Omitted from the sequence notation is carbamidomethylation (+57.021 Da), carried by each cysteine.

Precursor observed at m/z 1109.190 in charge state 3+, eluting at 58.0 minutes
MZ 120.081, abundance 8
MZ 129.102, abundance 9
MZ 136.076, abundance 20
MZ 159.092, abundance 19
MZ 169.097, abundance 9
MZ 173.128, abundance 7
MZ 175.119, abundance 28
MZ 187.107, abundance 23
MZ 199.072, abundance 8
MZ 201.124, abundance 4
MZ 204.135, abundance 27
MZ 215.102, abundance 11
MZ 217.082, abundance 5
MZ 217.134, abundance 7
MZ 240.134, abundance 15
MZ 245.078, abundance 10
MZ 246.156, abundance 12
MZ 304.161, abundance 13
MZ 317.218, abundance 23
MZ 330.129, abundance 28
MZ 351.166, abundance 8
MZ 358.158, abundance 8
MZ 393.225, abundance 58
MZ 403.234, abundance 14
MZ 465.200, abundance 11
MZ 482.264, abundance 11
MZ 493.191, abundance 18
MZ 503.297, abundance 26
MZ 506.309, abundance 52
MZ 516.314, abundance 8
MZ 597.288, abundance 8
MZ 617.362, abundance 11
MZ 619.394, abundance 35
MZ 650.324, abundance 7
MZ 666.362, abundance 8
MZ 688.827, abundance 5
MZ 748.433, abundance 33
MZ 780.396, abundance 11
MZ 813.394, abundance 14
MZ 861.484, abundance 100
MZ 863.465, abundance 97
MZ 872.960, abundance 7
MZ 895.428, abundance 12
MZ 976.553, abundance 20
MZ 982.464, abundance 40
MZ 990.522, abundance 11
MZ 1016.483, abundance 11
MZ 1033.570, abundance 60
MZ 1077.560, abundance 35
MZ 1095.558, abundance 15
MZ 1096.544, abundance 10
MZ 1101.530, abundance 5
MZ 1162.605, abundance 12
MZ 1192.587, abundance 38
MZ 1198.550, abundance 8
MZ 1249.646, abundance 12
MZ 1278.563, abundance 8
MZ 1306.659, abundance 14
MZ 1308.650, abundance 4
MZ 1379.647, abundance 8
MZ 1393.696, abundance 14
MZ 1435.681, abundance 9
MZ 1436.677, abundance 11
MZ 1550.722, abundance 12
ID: QEIPVNVRFCLEGMEESGSEGLDELIFAR via the M+1 peak
Certainty: toss-up, 60%
Other possibilities: QEIPVN[Deamidated]VRFCLEGMEESGSEGLDELIFAR [long shot, 15%]; Q[Deamidated]EIPVNVRFCLEGMEESGSEGLDELIFAR [long shot, 15%]
Protein: Cytosolic non-specific dipeptidase (CNDP2, Q96KP4) | Taxon: Homo sapiens
Labelled peaks, assuming the first: [(120.081, "imm F"), (175.119, "y1"), (246.156, "y2"), (393.225, "y3"), (506.309, "y4"), (619.394, "y5"), (748.433, "y6"), (863.465, "y7"), (976.553, "y8"), (1033.570, "y9"), (1162.605, "y10"), (1249.646, "y11"), (1306.659, "y12"), (1379.647, "y24^2"), (1393.696, "y13")]

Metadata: Origin (species): Homo sapiens. Peptides were fragmented with HCD.